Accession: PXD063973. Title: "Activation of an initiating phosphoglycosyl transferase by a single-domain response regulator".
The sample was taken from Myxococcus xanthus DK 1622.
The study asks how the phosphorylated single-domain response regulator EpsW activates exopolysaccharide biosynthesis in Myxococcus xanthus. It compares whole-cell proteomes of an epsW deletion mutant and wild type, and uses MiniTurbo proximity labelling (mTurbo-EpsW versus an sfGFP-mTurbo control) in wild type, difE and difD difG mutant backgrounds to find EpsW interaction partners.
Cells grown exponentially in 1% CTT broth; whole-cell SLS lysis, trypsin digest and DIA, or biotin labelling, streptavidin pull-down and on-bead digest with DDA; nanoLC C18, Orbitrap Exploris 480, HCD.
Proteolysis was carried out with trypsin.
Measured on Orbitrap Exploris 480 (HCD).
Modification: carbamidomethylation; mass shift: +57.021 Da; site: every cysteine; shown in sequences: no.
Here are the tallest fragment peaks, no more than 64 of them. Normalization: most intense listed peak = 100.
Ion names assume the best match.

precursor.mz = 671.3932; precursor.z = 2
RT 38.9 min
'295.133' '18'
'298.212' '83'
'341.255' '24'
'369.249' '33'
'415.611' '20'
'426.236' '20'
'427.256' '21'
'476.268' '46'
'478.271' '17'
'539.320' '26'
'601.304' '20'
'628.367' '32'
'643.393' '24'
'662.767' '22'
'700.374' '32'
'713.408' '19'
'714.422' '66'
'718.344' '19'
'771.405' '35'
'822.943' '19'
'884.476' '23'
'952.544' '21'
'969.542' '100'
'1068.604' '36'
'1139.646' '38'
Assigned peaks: b10 969.542, b3 298.212, b7 714.422, b12 1139.646, b11 1068.604, b4 369.249, y7 628.367, internal PSAVAL 539.320, a4 341.255, internal PSAVA 426.236
Sequence: LLAAPTFPSAVALA
Estimated confidence: 0.90
Runners-up: none found
Error: +1.1 ppm; Backbone bonds with an ion: 6 of 13; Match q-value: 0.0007; Cleavage: one end was not made by the enzyme; Residues the ladder does not order: L1-A3, P5-F7, P8-A10, L13-A14